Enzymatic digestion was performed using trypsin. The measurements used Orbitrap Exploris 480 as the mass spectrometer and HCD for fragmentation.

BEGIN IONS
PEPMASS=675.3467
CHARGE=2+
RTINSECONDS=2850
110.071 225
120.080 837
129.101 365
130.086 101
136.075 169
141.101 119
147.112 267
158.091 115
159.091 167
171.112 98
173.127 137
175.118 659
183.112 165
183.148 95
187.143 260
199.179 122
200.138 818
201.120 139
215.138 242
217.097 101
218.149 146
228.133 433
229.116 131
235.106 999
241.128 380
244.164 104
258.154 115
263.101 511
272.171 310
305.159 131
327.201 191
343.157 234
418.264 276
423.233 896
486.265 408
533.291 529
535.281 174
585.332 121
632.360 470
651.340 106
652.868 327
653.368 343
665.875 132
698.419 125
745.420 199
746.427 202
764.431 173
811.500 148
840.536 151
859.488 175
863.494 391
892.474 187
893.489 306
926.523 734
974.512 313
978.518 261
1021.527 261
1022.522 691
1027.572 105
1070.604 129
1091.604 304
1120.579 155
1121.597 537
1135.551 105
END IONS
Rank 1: DFIDNIVN[Deamidated]SLAK
Posterior probability: 99%
Chemical formula: C60H96N14O21; Cleavages seen: 8 of 11; Measured neutral mass: 1348.679 Da; Stretches of unproven order: D1-F2, N5-I6, S9-L10
What each peak is: {"y(1)": 147.112, "y(2)": 218.149, "y(4)": 418.264, "y(5)": 533.291, "y(6)": 632.360, "y(8)": 859.488, "y(9)": 974.512, "b(2)": 263.101, "y(1)-H2O": 129.101, "y(1)-NH3": 130.086, "y(2)-H2O": 200.138, "y(2)-NH3": 201.120, "a(2)": 235.106, "internal NIV": 327.201, "internal IDN": 343.157, "immonium F": 120.080}